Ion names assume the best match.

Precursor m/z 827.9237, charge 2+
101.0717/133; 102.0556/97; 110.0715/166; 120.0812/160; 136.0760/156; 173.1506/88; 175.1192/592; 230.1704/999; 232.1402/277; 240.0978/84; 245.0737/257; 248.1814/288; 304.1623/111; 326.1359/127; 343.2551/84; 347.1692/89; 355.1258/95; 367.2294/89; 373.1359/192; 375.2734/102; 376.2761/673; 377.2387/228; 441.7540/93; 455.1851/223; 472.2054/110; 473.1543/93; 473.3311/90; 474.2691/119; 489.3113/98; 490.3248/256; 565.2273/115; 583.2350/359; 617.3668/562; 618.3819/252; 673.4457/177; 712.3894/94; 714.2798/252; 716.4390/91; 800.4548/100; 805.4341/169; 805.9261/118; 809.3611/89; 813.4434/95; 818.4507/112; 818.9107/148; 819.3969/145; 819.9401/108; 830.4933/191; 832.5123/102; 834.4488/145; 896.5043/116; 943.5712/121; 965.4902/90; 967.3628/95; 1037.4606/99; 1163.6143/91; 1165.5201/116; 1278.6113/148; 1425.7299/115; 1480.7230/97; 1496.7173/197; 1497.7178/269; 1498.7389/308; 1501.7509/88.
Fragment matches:
m/z 175.1192: y1 +R
m/z 304.1623: y2 +E
m/z 474.2691: y4 +AV
m/z 1037.4606: y9
m/z 1165.5201: y10 +Q
m/z 1278.6113: y11 +I
m/z 377.2387: b1 +[TMT6plex]-F
m/z 490.3248: b2 +I
m/z 618.3819: b3 +Q
m/z 834.4488: b5 +SE
m/z 965.4902: b6 +M
m/z 1480.7230: b11
m/z 818.9107: prec-H2O^2
m/z 101.0717: immonium Q
m/z 102.0556: immonium E
m/z 120.0812: immonium F
m/z 230.1704: whole tag
Proposed sequence: [TMT6plex]-FIQSEMSEAVER
Probability correct: 0.99
Lower-ranked matches: nothing close
Monoisotopic mass: 1653.8235 Da | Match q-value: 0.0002 | Protein: Proline-rich coiled-coil 2B (Prrc2b, D3ZZ51) | Taxon: Rattus norvegicus | Neutral mass: 1653.833 Da | Residues whose order the peaks leave open: S4-E5, S7-E8, A9-V10

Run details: This sample is of Rattus norvegicus origin. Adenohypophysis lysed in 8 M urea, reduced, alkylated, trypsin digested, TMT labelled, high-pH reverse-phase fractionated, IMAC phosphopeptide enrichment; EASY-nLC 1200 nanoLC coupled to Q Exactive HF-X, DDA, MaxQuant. The sample: material: adenohypophysis; multiplexed conditions: negative control and GnRH (gonadorelin) treated. The peptides come from proteins digested with trypsin. The fragmentation method was HCD.